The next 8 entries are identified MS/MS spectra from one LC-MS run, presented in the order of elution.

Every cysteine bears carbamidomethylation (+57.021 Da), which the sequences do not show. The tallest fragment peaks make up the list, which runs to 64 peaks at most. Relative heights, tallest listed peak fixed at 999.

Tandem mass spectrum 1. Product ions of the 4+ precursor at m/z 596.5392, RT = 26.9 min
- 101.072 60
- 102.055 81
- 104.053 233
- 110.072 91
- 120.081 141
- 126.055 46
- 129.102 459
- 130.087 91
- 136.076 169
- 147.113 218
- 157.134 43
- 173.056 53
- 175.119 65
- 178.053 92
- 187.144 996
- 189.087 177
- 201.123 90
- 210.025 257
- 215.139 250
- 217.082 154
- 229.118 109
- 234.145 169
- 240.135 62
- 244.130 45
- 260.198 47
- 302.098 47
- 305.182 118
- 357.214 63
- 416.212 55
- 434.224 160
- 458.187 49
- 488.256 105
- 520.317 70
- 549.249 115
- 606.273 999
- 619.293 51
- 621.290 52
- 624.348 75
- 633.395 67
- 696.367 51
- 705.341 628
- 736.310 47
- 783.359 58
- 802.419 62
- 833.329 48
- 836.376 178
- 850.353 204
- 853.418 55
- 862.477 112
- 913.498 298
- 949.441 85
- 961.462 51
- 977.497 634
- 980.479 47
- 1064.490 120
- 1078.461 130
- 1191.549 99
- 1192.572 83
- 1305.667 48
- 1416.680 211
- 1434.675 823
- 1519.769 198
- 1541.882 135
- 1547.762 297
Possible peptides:
1. SEEKFDNVEIKDIMVGDEASK 99%
Share of listed intensity explained: 63%
Taxon: Acanthamoeba castellanii
Order not shown by the fragments: S1-E2, E3-F5, V8-E9
Marked peaks:
- 101.072 60 (unassigned)
- 102.055 81 (immonium E)
- 104.053 233 (immonium M)
- 110.072 91 (unassigned)
- 120.081 141 (immonium F)
- 126.055 46 (unassigned)
- 129.102 459 (y1-H2O)
- 130.087 91 (y1-NH3)
- 136.076 169 (unassigned)
- 147.113 218 (y1)
- 157.134 43 (unassigned)
- 173.056 53 (internal-GD)
- 175.119 65 (unassigned)
- 178.053 92 (unassigned)
- 187.144 996 (unassigned)
- 189.087 177 (a2)
- 201.123 90 (internal-VE-CO)
- 210.025 257 (unassigned)
- 215.139 250 (unassigned)
- 217.082 154 (b2)
- 229.118 109 (internal-VE)
- 234.145 169 (y2)
- 240.135 62 (unassigned)
- 244.130 45 (internal-KD)
- 260.198 47 (unassigned)
- 302.098 47 (internal-GDE)
- 305.182 118 (y3)
- 357.214 63 (internal-IKD)
- 416.212 55 (y4-H2O)
- 434.224 160 (y4)
- 458.187 49 (internal-DNVE)
- 488.256 105 (internal-KDIM)
- 520.317 70 (unassigned)
- 549.249 115 (y5)
- 606.273 999 (y6)
- 619.293 51 (unassigned)
- 621.290 52 (b5)
- 624.348 75 (unassigned)
- 633.395 67 (unassigned)
- 696.367 51 (unassigned)
- 705.341 628 (y7)
- 736.310 47 (b6)
- 783.359 58 (unassigned)
- 802.419 62 (unassigned)
- 833.329 48 (b7-NH3)
- 836.376 178 (y8)
- 850.353 204 (b7)
- 853.418 55 (unassigned)
- 862.477 112 (unassigned)
- 913.498 298 (unassigned)
- 949.441 85 (unassigned)
- 961.462 51 (unassigned)
- 977.497 634 (unassigned)
- 980.479 47 (unassigned)
- 1064.490 120 (y10)
- 1078.461 130 (b9)
- 1191.549 99 (b10)
- 1192.572 83 (y11)
- 1305.667 48 (y12)
- 1416.680 211 (b12-H2O)
- 1434.675 823 (b12)
- 1519.769 198 (a13)
- 1541.882 135 (unassigned)
- 1547.762 297 (b13)

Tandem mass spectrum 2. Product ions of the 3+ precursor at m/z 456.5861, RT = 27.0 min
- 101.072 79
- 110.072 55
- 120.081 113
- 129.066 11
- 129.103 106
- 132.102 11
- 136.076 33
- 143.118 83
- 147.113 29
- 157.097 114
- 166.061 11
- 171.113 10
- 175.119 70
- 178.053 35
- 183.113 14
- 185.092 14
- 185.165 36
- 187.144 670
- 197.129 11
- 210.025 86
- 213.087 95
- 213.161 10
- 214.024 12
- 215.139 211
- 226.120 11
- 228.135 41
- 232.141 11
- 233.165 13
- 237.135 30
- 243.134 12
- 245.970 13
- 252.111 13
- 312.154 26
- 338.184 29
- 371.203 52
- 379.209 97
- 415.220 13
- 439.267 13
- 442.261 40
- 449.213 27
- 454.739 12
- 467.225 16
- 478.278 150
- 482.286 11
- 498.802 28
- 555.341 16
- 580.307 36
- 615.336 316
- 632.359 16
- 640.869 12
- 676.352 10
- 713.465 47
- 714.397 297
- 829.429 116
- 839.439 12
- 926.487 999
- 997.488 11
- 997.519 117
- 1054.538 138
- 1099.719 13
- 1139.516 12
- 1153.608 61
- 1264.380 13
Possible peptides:
1. TLVGAPDVHVFGR 99%
Share of listed intensity explained: 85%
Taxon: Acanthamoeba castellanii
Order not shown by the fragments: T1-L2
Marked peaks:
- 101.072 79 (internal-GA-CO)
- 110.072 55 (immonium H)
- 120.081 113 (immonium F)
- 129.066 11 (internal-GA)
- 129.103 106 (internal-VG-CO)
- 132.102 11 (unassigned)
- 136.076 33 (unassigned)
- 143.118 83 (unassigned)
- 147.113 29 (unassigned)
- 157.097 114 (internal-VG)
- 166.061 11 (unassigned)
- 171.113 10 (unassigned)
- 175.119 70 (y1)
- 178.053 35 (unassigned)
- 183.113 14 (unassigned)
- 185.092 14 (internal-PD-CO)
- 185.165 36 (internal-LV-CO)
- 187.144 670 (a2)
- 197.129 11 (b2-H2O)
- 210.025 86 (unassigned)
- 213.087 95 (internal-PD)
- 213.161 10 (internal-LV)
- 214.024 12 (unassigned)
- 215.139 211 (b2)
- 226.120 11 (internal-GAP)
- 228.135 41 (internal-VGA)
- 232.141 11 (y2)
- 233.165 13 (unassigned)
- 237.135 30 (internal-VH)
- 243.134 12 (unassigned)
- 245.970 13 (unassigned)
- 252.111 13 (unassigned)
- 312.154 26 (internal-PDV)
- 338.184 29 (unassigned)
- 371.203 52 (unassigned)
- 379.209 97 (y3)
- 415.220 13 (y7++)
- 439.267 13 (unassigned)
- 442.261 40 (b5)
- 449.213 27 (internal-PDVH)
- 454.739 12 (y8-H2O++)
- 467.225 16 (unassigned)
- 478.278 150 (y4)
- 482.286 11 (unassigned)
- 498.802 28 (unassigned)
- 555.341 16 (unassigned)
- 580.307 36 (unassigned)
- 615.336 316 (y5)
- 632.359 16 (unassigned)
- 640.869 12 (unassigned)
- 676.352 10 (unassigned)
- 713.465 47 (unassigned)
- 714.397 297 (y6)
- 829.429 116 (y7)
- 839.439 12 (unassigned)
- 926.487 999 (y8)
- 997.488 11 (unassigned)
- 997.519 117 (y9)
- 1054.538 138 (y10)
- 1099.719 13 (unassigned)
- 1139.516 12 (unassigned)
- 1153.608 61 (y11)
- 1264.380 13 (unassigned)

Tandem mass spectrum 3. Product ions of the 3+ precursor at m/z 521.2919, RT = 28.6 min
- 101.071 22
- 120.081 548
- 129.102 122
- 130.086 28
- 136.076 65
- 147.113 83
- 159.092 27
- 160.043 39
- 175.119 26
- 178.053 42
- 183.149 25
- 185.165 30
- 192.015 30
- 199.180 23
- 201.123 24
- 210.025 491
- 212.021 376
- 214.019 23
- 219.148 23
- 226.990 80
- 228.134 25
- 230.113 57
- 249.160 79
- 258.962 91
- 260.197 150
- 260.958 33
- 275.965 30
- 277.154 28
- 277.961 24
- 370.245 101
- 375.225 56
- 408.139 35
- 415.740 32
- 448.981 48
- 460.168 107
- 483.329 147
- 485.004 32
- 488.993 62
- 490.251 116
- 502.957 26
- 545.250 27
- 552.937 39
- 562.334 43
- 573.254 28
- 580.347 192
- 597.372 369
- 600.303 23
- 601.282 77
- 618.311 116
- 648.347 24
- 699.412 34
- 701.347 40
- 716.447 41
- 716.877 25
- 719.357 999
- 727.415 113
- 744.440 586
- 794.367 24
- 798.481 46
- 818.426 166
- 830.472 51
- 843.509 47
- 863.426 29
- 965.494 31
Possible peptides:
1. KGLALNFVTQDDLK 99%
Share of listed intensity explained: 67%
Taxon: Acanthamoeba castellanii
Order not shown by the fragments: K1-A4
Marked peaks:
- 101.071 22 (immonium Q)
- 120.081 548 (immonium F)
- 129.102 122 (y1-H2O)
- 130.086 28 (y1-NH3)
- 136.076 65 (unassigned)
- 147.113 83 (y1)
- 159.092 27 (unassigned)
- 160.043 39 (unassigned)
- 175.119 26 (unassigned)
- 178.053 42 (unassigned)
- 183.149 25 (unassigned)
- 185.165 30 (unassigned)
- 192.015 30 (unassigned)
- 199.180 23 (unassigned)
- 201.123 24 (internal-VT)
- 210.025 491 (unassigned)
- 212.021 376 (unassigned)
- 214.019 23 (unassigned)
- 219.148 23 (unassigned)
- 226.990 80 (unassigned)
- 228.134 25 (internal-LN)
- 230.113 57 (internal-TQ)
- 249.160 79 (unassigned)
- 258.962 91 (unassigned)
- 260.197 150 (y2)
- 260.958 33 (unassigned)
- 275.965 30 (unassigned)
- 277.154 28 (unassigned)
- 277.961 24 (unassigned)
- 370.245 101 (b4)
- 375.225 56 (y3)
- 408.139 35 (unassigned)
- 415.740 32 (unassigned)
- 448.981 48 (unassigned)
- 460.168 107 (internal-TQDD)
- 483.329 147 (b5)
- 485.004 32 (unassigned)
- 488.993 62 (unassigned)
- 490.251 116 (y4)
- 502.957 26 (unassigned)
- 545.250 27 (unassigned)
- 552.937 39 (unassigned)
- 562.334 43 (unassigned)
- 573.254 28 (unassigned)
- 580.347 192 (b6-NH3)
- 597.372 369 (b6)
- 600.303 23 (y5-H2O)
- 601.282 77 (y5-NH3)
- 618.311 116 (y5)
- 648.347 24 (unassigned)
- 699.412 34 (unassigned)
- 701.347 40 (y6-H2O)
- 716.447 41 (a7)
- 716.877 25 (unassigned)
- 719.357 999 (y6)
- 727.415 113 (b7-NH3)
- 744.440 586 (b7)
- 794.367 24 (unassigned)
- 798.481 46 (unassigned)
- 818.426 166 (y7)
- 830.472 51 (unassigned)
- 843.509 47 (b8)
- 863.426 29 (unassigned)
- 965.494 31 (y8)

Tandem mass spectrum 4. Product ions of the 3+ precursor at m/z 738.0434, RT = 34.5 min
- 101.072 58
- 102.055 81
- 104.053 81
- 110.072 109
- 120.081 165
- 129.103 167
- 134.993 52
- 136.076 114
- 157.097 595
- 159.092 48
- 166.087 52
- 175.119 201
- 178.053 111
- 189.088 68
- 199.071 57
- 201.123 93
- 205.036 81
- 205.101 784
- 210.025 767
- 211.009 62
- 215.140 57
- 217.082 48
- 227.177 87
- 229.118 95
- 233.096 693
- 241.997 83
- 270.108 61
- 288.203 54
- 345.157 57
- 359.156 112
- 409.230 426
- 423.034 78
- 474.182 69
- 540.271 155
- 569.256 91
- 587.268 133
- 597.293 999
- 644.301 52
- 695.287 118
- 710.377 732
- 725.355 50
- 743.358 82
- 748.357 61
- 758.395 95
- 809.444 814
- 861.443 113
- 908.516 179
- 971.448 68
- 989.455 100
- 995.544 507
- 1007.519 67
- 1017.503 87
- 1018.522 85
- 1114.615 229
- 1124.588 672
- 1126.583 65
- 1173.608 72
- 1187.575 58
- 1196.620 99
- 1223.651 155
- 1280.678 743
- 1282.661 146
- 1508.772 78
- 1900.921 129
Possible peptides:
1. TMIDTAADLGVESVVIGMPHR 99%
Share of listed intensity explained: 69%
Taxon: Acanthamoeba castellanii
Order not shown by the fragments: T1-M2, I3-L9, P19-H20
Marked peaks:
- 101.072 58 (unassigned)
- 102.055 81 (immonium E)
- 104.053 81 (immonium M)
- 110.072 109 (immonium H)
- 120.081 165 (unassigned)
- 129.103 167 (internal-GV-CO)
- 134.993 52 (unassigned)
- 136.076 114 (unassigned)
- 157.097 595 (internal-GV)
- 159.092 48 (unassigned)
- 166.087 52 (unassigned)
- 175.119 201 (y1)
- 178.053 111 (unassigned)
- 189.088 68 (internal-DT-CO)
- 199.071 57 (internal-DT-H2O)
- 201.123 93 (internal-ID-CO)
- 205.036 81 (unassigned)
- 205.101 784 (a2)
- 210.025 767 (unassigned)
- 211.009 62 (unassigned)
- 215.140 57 (unassigned)
- 217.082 48 (internal-DT)
- 227.177 87 (unassigned)
- 229.118 95 (internal-ID)
- 233.096 693 (b2)
- 241.997 83 (unassigned)
- 270.108 61 (unassigned)
- 288.203 54 (unassigned)
- 345.157 57 (unassigned)
- 359.156 112 (internal-DTAA)
- 409.230 426 (y3)
- 423.034 78 (unassigned)
- 474.182 69 (unassigned)
- 540.271 155 (y4)
- 569.256 91 (unassigned)
- 587.268 133 (unassigned)
- 597.293 999 (y5)
- 644.301 52 (unassigned)
- 695.287 118 (unassigned)
- 710.377 732 (y6)
- 725.355 50 (unassigned)
- 743.358 82 (unassigned)
- 748.357 61 (unassigned)
- 758.395 95 (unassigned)
- 809.444 814 (y7)
- 861.443 113 (unassigned)
- 908.516 179 (y8)
- 971.448 68 (b10-H2O)
- 989.455 100 (b10)
- 995.544 507 (y9)
- 1007.519 67 (unassigned)
- 1017.503 87 (unassigned)
- 1018.522 85 (unassigned)
- 1114.615 229 (unassigned)
- 1124.588 672 (y10)
- 1126.583 65 (unassigned)
- 1173.608 72 (unassigned)
- 1187.575 58 (unassigned)
- 1196.620 99 (unassigned)
- 1223.651 155 (y11)
- 1280.678 743 (y12)
- 1282.661 146 (unassigned)
- 1508.772 78 (unassigned)
- 1900.921 129 (unassigned)

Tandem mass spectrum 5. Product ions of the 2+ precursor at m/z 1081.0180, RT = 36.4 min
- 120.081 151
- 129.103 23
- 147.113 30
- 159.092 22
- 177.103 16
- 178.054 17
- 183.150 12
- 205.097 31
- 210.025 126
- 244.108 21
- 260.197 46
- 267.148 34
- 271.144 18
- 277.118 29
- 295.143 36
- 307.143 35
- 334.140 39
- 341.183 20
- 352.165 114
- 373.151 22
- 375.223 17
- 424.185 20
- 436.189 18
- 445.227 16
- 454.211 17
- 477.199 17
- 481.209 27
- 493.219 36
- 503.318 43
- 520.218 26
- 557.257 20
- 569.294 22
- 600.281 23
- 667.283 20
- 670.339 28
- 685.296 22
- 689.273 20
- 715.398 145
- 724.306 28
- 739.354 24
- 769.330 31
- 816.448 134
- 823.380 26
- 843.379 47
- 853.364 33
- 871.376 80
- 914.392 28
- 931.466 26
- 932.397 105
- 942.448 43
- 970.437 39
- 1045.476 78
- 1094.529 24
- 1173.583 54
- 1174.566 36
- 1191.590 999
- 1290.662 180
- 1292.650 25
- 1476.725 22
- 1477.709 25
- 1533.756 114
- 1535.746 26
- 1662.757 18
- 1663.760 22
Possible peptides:
1. GFFFEGWVPYDTPDKDIK 99%
Share of listed intensity explained: 78%
Taxon: Acanthamoeba castellanii
Order not shown by the fragments: G1-F2, F4-E5, P13-D14
Marked peaks:
- 120.081 151 (immonium F)
- 129.103 23 (y1-H2O)
- 147.113 30 (y1)
- 159.092 22 (immonium W)
- 177.103 16 (a2)
- 178.054 17 (unassigned)
- 183.150 12 (unassigned)
- 205.097 31 (b2)
- 210.025 126 (unassigned)
- 244.108 21 (internal-GW)
- 260.197 46 (y2)
- 267.148 34 (internal-FF-CO)
- 271.144 18 (unassigned)
- 277.118 29 (internal-FE)
- 295.143 36 (internal-FF)
- 307.143 35 (unassigned)
- 334.140 39 (internal-FEG)
- 341.183 20 (internal-PDK)
- 352.165 114 (b3)
- 373.151 22 (internal-EGW)
- 375.223 17 (y3)
- 424.185 20 (internal-FFE)
- 436.189 18 (unassigned)
- 445.227 16 (unassigned)
- 454.211 17 (unassigned)
- 477.199 17 (internal-PYDT)
- 481.209 27 (internal-FFEG)
- 493.219 36 (unassigned)
- 503.318 43 (y4)
- 520.218 26 (internal-FEGW)
- 557.257 20 (unassigned)
- 569.294 22 (internal-PDKDI)
- 600.281 23 (unassigned)
- 667.283 20 (b6-H2O)
- 670.339 28 (unassigned)
- 685.296 22 (b6)
- 689.273 20 (internal-PYDTPD)
- 715.398 145 (y6)
- 724.306 28 (unassigned)
- 739.354 24 (unassigned)
- 769.330 31 (unassigned)
- 816.448 134 (y7)
- 823.380 26 (unassigned)
- 843.379 47 (a7)
- 853.364 33 (b7-H2O)
- 871.376 80 (b7)
- 914.392 28 (unassigned)
- 931.466 26 (y8)
- 932.397 105 (unassigned)
- 942.448 43 (a8)
- 970.437 39 (b8)
- 1045.476 78 (unassigned)
- 1094.529 24 (y9)
- 1173.583 54 (y10-H2O)
- 1174.566 36 (y10-NH3)
- 1191.590 999 (y10)
- 1290.662 180 (y11)
- 1292.650 25 (unassigned)
- 1476.725 22 (y12)
- 1477.709 25 (unassigned)
- 1533.756 114 (y13)
- 1535.746 26 (unassigned)
- 1662.757 18 (unassigned)
- 1663.760 22 (unassigned)

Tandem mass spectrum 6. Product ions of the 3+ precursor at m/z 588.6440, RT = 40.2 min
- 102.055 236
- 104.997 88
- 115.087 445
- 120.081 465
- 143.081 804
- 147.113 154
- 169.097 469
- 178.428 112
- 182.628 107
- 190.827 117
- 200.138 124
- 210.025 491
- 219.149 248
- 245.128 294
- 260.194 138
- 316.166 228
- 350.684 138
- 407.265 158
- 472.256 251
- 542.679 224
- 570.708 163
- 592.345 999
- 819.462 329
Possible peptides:
1. AAAPFVQMENIANFLK 90%
Share of listed intensity explained: 68%
Taxon: Acanthamoeba castellanii
Order not shown by the fragments: A3-I11, A12-N13
Marked peaks:
- 102.055 236 (immonium E)
- 104.997 88 (unassigned)
- 115.087 445 (a2)
- 120.081 465 (immonium F)
- 143.081 804 (b2)
- 147.113 154 (y1)
- 169.097 469 (internal-AP)
- 178.428 112 (unassigned)
- 182.628 107 (unassigned)
- 190.827 117 (unassigned)
- 200.138 124 (unassigned)
- 210.025 491 (unassigned)
- 219.149 248 (unassigned)
- 245.128 294 (internal-PF)
- 260.194 138 (y2)
- 316.166 228 (internal-APF)
- 350.684 138 (unassigned)
- 407.265 158 (y3)
- 472.256 251 (internal-PFVQ)
- 542.679 224 (unassigned)
- 570.708 163 (unassigned)
- 592.345 999 (y5)
- 819.462 329 (unassigned)

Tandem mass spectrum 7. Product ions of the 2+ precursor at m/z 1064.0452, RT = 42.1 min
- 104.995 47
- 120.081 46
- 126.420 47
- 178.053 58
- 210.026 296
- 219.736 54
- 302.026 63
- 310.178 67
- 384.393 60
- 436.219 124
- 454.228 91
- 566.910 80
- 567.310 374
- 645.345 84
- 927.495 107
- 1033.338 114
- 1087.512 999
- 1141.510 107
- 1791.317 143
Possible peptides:
1. (pyro)-QVVSGLVNFIPIEQMQDAR 90%
Share of listed intensity explained: 61%
Taxon: Acanthamoeba castellanii
Order not shown by the fragments: Q1-V3, S4-G5, V7-F9, P11-R19
Marked peaks:
- 104.995 47 (unassigned)
- 120.081 46 (immonium F)
- 126.420 47 (unassigned)
- 178.053 58 (unassigned)
- 210.026 296 (unassigned)
- 219.736 54 (unassigned)
- 302.026 63 (unassigned)
- 310.178 67 (b3)
- 384.393 60 (unassigned)
- 436.219 124 (b5-H2O)
- 454.228 91 (b5)
- 566.910 80 (unassigned)
- 567.310 374 (b6)
- 645.345 84 (unassigned)
- 927.495 107 (b9)
- 1033.338 114 (unassigned)
- 1087.512 999 (y9)
- 1141.510 107 (unassigned)
- 1791.317 143 (unassigned)

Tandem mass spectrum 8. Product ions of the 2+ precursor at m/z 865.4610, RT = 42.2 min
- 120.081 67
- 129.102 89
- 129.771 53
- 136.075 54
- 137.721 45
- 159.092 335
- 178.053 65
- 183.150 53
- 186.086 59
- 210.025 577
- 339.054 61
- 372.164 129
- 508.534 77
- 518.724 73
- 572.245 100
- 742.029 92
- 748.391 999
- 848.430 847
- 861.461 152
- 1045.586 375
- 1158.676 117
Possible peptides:
1. NAWEAIALIPFIDEK 90%
Share of listed intensity explained: 55%
Taxon: Acanthamoeba castellanii
Order not shown by the fragments: N1-A2, E4-A5, A7-L8, P10-K15
Marked peaks:
- 120.081 67 (immonium F)
- 129.102 89 (y1-H2O)
- 129.771 53 (unassigned)
- 136.075 54 (unassigned)
- 137.721 45 (unassigned)
- 159.092 335 (immonium W)
- 178.053 65 (unassigned)
- 183.150 53 (unassigned)
- 186.086 59 (b2)
- 210.025 577 (unassigned)
- 339.054 61 (unassigned)
- 372.164 129 (b3)
- 508.534 77 (unassigned)
- 518.724 73 (unassigned)
- 572.245 100 (b5)
- 742.029 92 (unassigned)
- 748.391 999 (y6)
- 848.430 847 (unassigned)
- 861.461 152 (y7)
- 1045.586 375 (y9)
- 1158.676 117 (y10)

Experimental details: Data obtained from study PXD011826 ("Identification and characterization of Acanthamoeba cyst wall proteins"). The sample analysed here came from Acanthamoeba castellanii str. Neff. Cysts bead-beaten, cyst walls purified on Percoll gradient and membrane filtration, reduced, alkylated, trypsin or chymotrypsin digestion; C18 nanoUPLC, 2-40% ACN gradient 40 or 90 min, Q Exactive or Q Exactive HF, data-dependent. Sample details: strain: Neff; material: purified mature cyst walls. The peptides result from digestion with trypsin.